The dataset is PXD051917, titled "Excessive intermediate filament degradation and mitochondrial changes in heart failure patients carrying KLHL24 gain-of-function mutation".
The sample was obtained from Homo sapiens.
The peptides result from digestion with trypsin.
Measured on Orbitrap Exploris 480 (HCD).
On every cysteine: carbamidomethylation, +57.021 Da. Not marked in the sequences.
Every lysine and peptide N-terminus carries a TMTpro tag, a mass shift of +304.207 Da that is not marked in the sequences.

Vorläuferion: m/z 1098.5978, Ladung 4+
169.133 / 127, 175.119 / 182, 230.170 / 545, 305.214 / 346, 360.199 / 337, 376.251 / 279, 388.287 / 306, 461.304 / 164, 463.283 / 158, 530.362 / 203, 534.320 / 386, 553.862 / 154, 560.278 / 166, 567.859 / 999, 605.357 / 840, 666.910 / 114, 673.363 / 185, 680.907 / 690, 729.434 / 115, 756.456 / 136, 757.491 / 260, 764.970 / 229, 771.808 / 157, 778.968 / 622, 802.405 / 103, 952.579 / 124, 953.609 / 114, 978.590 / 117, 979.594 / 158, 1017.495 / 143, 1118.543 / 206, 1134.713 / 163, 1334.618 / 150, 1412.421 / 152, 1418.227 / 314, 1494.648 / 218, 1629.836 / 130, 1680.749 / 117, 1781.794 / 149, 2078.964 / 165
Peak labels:
b6²⁺	567.859
b4	605.357
b8²⁺	680.907
b10²⁺	778.968
b3	534.320
whole tag	305.214
y3	360.199
y23²⁺	1418.227
b1	376.251
PVQK internal	757.491
y13	1494.648
y10	1118.543
PK internal	530.362
y6	673.363
y1	175.119
y5	560.278
y19	2078.964
b6	1134.713
b2	463.283
b14³⁺	771.808
y12	1334.618
y16	1781.794
y9	1017.495
PKPE internal	756.456
PKPEPV internal	952.579
y15	1680.749
b9²⁺	729.434
PVPVQK internal	953.609
y7	802.405
Assignment: ASAAPKPEPVPVQKPTVTSVCSETSQELAEGQR
Reliability: 99%
Other candidates: -
Chemical formula: C171[13C]21H319N45[15N]6O62S | Monoisotopic mass: 4390.3624 Da | Precursor error: -0.1 ppm | Cleavages seen: 20 of 32 | Neutral mass: 4390.362 Da | Order not shown by the fragments: P5-K6, P7-E8, P11-K14, P15-V17, S19-V20, S22-E23, S25-Q26, A29-E30, G31-Q32